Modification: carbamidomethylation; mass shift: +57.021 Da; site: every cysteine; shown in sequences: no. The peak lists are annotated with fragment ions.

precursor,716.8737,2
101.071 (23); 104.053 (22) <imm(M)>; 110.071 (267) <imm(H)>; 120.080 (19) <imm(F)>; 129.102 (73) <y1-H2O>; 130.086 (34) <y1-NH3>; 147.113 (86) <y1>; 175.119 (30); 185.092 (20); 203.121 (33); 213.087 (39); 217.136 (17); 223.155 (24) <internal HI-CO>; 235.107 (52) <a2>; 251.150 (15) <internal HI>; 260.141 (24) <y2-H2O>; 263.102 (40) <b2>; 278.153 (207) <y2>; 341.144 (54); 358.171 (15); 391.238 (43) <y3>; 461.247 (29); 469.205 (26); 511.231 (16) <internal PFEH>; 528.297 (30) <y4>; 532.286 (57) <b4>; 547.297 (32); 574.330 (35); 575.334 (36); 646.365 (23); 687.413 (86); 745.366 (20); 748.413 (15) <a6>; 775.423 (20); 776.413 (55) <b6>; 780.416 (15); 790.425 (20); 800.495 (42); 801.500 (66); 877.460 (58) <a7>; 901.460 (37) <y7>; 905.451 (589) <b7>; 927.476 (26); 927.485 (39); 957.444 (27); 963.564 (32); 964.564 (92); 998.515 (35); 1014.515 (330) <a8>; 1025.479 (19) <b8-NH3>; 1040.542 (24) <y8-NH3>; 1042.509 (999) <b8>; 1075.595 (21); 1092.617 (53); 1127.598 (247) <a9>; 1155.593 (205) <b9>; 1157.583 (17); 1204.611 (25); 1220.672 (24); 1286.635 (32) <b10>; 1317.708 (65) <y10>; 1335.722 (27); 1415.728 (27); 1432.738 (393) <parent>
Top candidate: DFLRPFEHIMK
Estimated confidence: confident
Not ruled out: none
Mods: none
Monoisotopic mass: 1431.7333 Da
Cleavages seen: 8 of 10
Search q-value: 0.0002
Order not shown by the fragments: L3-R4, P5-F6

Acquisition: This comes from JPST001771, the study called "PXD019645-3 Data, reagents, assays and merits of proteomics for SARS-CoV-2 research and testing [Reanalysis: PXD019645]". Conditions of this sample: material: cells. Proteins were subjected to digestion with trypsin. The mass spectrometer was Orbitrap Fusion Lumos.